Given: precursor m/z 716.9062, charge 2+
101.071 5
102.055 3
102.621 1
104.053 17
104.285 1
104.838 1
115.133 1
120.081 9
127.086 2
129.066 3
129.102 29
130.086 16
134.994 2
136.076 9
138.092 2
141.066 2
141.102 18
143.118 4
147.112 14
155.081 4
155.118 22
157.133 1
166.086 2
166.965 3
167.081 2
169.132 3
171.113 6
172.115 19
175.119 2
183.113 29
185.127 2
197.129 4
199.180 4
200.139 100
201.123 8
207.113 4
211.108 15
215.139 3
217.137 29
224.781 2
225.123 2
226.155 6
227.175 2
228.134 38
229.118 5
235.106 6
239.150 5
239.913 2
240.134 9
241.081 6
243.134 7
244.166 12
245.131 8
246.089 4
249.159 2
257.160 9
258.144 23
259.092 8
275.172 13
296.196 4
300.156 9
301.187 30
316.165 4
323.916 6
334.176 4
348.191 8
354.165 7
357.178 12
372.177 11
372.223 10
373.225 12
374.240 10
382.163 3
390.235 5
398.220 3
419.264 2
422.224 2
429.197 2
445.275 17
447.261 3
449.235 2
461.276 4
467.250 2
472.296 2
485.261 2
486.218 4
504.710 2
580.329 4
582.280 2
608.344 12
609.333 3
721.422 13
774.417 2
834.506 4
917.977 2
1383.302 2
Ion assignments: 101.07 = Q immonium, 102.06 = E immonium, 129.10 = y1-H2O, 130.09 = y1-NH3, 136.08 = Y immonium, 147.11 = y1, 200.14 = a2, 211.11 = b2-NH3, 228.13 = b2, 257.16 = y2-H2O, 258.14 = y2-NH3, 275.17 = y2, 334.18 = internal YAV, 348.19 = internal LYA, 354.17 = internal IEE-H2O, 357.18 = b3, 372.18 = internal IEE, 374.24 = y3, 390.24 = internal LLY, 445.28 = y4, 447.26 = internal LYAV, 461.28 = internal LLYA, 485.26 = internal IEEL, 486.22 = b4, 582.28 = b5-NH3, 608.34 = y5, 721.42 = y6, 834.51 = y7
Proposed sequence: NIEELLLYAVQK (prob. 0.99)
Modifications: none
Error: +0.4 ppm
Cleavages seen: 10 of 11
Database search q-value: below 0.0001
Species: Priestia megaterium
Residues the ladder does not order: N1-I2

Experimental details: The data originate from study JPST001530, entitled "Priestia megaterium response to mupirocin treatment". Sampled organism(s): Priestia megaterium NBRC 15308 = ATCC 14581. Recorded for this sample: strain: NBRC 15308 (ATCC 14581). Enzyme used for proteolysis: trypsin. Acquisition was done on Q Exactive.